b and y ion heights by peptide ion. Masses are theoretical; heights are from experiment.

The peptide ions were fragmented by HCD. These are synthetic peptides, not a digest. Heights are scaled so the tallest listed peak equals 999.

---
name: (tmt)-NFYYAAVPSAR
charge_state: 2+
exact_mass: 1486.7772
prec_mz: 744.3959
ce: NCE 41
ions:
  175.119: 999  # y1
  246.156: 70  # y2
  333.188: 10  # y3
  344.213: 629  # b1
  430.241: 360  # y4
  491.282: 420  # b2
  529.309: 180  # y5
  600.346: 90  # y6
  654.345: 539  # b3
  671.383: 110  # y7
  817.408: 480  # b4
  834.447: 170  # y8
  888.445: 490  # b5
  959.482: 310  # b6
  997.510: 120  # y9
  1058.551: 40  # b7
  1144.579: 200  # y10
  1313.673: 50  # b10

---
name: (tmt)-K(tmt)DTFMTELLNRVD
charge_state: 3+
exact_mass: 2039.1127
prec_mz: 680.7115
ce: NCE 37
ions:
  233.113: 30  # y2
  294.218: 50  # b1^2+
  351.731: 999  # b2^2+
  389.214: 40  # y3
  402.255: 220  # b3^2+
  475.789: 270  # b4^2+
  503.257: 80  # y4
  541.309: 240  # b5^2+
  587.428: 20  # b1
  591.833: 180  # b6^2+
  616.341: 120  # y5
  656.355: 719  # b7^2+
  702.455: 40  # b2
  712.897: 360  # b8^2+
  729.425: 190  # y6
  769.439: 100  # b9^2+
  803.503: 30  # b3
  826.460: 120  # b10^2+
  858.468: 130  # y7
  950.571: 30  # b4
  959.516: 200  # y8
  1081.612: 20  # b5
  1090.556: 110  # y9
  1237.625: 70  # y10
  1338.672: 150  # y11
  1453.699: 30  # y12

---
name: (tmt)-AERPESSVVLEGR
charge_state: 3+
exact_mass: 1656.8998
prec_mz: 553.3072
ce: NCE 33
ions:
  175.119: 170  # y1
  232.140: 729  # y2
  293.679: 210  # b3^2+
  301.207: 20  # b1
  342.206: 10  # b4^2+
  361.183: 60  # y3
  406.727: 170  # b5^2+
  430.250: 70  # b2
  450.243: 30  # b6^2+
  474.267: 170  # y4
  493.759: 80  # b7^2+
  536.785: 40  # y10^2+
  543.293: 400  # b8^2+
  573.336: 250  # y5
  586.351: 20  # b3
  592.827: 639  # b9^2+
  614.836: 60  # y11^2+
  649.369: 529  # b10^2+
  672.404: 100  # y6
  679.357: 10  # y12^2+
  713.891: 999  # b11^2+
  742.401: 210  # b12^2+
  759.436: 120  # y7
  846.468: 170  # y8
  1072.563: 170  # y10
  1085.579: 40  # b8
  1184.647: 50  # b9

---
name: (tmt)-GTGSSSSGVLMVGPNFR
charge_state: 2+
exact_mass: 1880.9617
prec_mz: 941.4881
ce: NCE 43
ions:
  175.119: 829  # y1
  287.192: 609  # b1
  322.187: 230  # y2
  388.239: 290  # b2
  445.261: 230  # b3
  532.293: 280  # b4
  533.283: 260  # y4
  590.305: 519  # y5
  619.325: 270  # b5
  689.373: 200  # y6
  706.357: 210  # b6
  793.389: 270  # b7
  820.413: 210  # y7
  850.410: 999  # b8
  933.497: 150  # y8
  949.479: 929  # b9
  1062.563: 609  # b10
  1089.587: 140  # y10
  1176.619: 120  # y11
  1193.603: 180  # b11
  1350.683: 70  # y13
  1437.715: 70  # y14
  1494.737: 70  # y15

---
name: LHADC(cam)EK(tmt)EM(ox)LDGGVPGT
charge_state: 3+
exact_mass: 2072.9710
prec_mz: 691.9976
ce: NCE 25
ions:
  120.066: 10  # y1
  251.150: 30  # b2
  274.140: 629  # y3
  322.187: 10  # b3
  680.315: 30  # b9^2+
  736.857: 30  # b10^2+
  794.371: 60  # b11^2+
  819.389: 30  # y13^2+
  822.882: 10  # b12^2+
  851.392: 240  # b13^2+
  900.927: 999  # b14^2+
  977.964: 10  # b16^2+

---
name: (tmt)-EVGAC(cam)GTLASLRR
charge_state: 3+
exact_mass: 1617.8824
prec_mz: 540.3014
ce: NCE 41
ions:
  175.119: 919  # y1
  222.656: 10  # y3^2+
  266.172: 30  # y4^2+
  301.690: 100  # y5^2+
  331.220: 180  # y2
  358.232: 120  # y6^2+
  359.213: 390  # b1
  408.756: 40  # y7^2+
  437.267: 70  # y8^2+
  444.304: 30  # y3
  458.281: 290  # b2
  515.303: 919  # b3
  517.282: 70  # y9^2+
  531.336: 120  # y4
  552.801: 50  # y10^2+
  581.311: 130  # y11^2+
  586.340: 999  # b4
  602.373: 210  # y5
  630.846: 240  # y12^2+
  715.457: 80  # y6
  722.893: 120  # b12^2+
  746.370: 260  # b5
  803.392: 330  # b6
  816.505: 20  # y7
  873.526: 50  # y8
  904.440: 270  # b7
  1017.524: 90  # b8
  1033.557: 30  # y9
  1088.561: 50  # b9
  1104.594: 60  # y10
  1161.616: 20  # y11
  1175.593: 20  # b10

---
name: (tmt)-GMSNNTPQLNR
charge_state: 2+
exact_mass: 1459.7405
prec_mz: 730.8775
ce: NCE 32
ions:
  175.119: 609  # y1
  287.192: 280  # b1
  289.162: 130  # y2
  402.246: 100  # y3
  418.232: 270  # b2
  505.264: 140  # b3
  619.307: 210  # b4
  627.357: 480  # y5
  728.405: 140  # y6
  733.350: 420  # b5
  834.398: 999  # b6
  842.448: 110  # y7
  956.491: 110  # y8
  1043.523: 280  # y9
  1059.509: 280  # b8
  1172.593: 130  # b9
  1174.563: 120  # y10
  1286.636: 240  # b10

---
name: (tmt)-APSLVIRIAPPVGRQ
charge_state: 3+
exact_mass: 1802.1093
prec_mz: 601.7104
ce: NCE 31
ions:
  147.076: 666  # y1
  301.207: 666  # b1
  483.819: 666  # b7^2+
  575.879: 999  # b9^2+
  653.373: 999  # y6
  697.445: 666  # b5
  722.466: 333  # b12^2+
  724.410: 333  # y7
  751.962: 999  # y14^2+
  837.494: 333  # y8

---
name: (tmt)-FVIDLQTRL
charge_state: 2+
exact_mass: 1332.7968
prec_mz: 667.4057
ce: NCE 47
ions:
  132.102: 20  # y1
  288.203: 70  # y2
  377.239: 689  # b1
  389.251: 80  # y3
  476.307: 589  # b2
  517.309: 599  # y4
  589.391: 190  # b3
  630.393: 410  # y5
  704.418: 999  # b4
  745.420: 90  # y6
  817.502: 100  # b5
  858.504: 30  # y7
  945.561: 30  # b6
  957.573: 40  # y8

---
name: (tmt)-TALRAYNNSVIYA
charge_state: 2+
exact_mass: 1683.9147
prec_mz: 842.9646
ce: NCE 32
ions:
  253.118: 250  # y2
  331.218: 40  # b1
  366.202: 30  # y3
  402.255: 20  # b2
  510.295: 20  # b7^2+
  515.339: 20  # b3
  567.317: 70  # b8^2+
  610.833: 569  # b9^2+
  660.367: 999  # b10^2+
  671.440: 20  # b4
  716.909: 899  # b11^2+
  798.441: 190  # b12^2+
  905.541: 10  # b6
  1019.584: 10  # b7
  1133.626: 20  # b8
  1220.658: 40  # b9
  1319.727: 70  # b10
  1432.811: 30  # b11

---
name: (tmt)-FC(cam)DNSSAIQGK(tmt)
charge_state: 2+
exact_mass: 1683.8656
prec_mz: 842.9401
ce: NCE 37
ions:
  376.276: 440  # y1
  377.239: 440  # b1
  433.297: 769  # y2
  537.269: 210  # b2
  561.356: 759  # y3
  652.296: 999  # b3
  674.440: 370  # y4
  745.477: 240  # y5
  766.339: 300  # b4
  832.509: 240  # y6
  853.371: 230  # b5
  919.541: 220  # y7
  940.403: 440  # b6
  1011.440: 719  # b7
  1033.584: 370  # y8
  1124.524: 460  # b8
  1148.611: 120  # y9
  1252.583: 290  # b9
  1308.641: 200  # y10
  1309.604: 120  # b10

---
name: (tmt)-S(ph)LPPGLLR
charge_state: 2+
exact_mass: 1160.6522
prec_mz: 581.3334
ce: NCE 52
ions:
  175.119: 999  # y1
  278.184: 20  # y5^2+
  288.203: 110  # y2
  326.711: 20  # y6^2+
  397.169: 140  # b1
  401.287: 30  # y3
  458.309: 70  # y4
  510.253: 40  # b2
  555.361: 220  # y5
  607.305: 20  # b3
  652.414: 270  # y6
  761.380: 20  # b5
  765.498: 40  # y7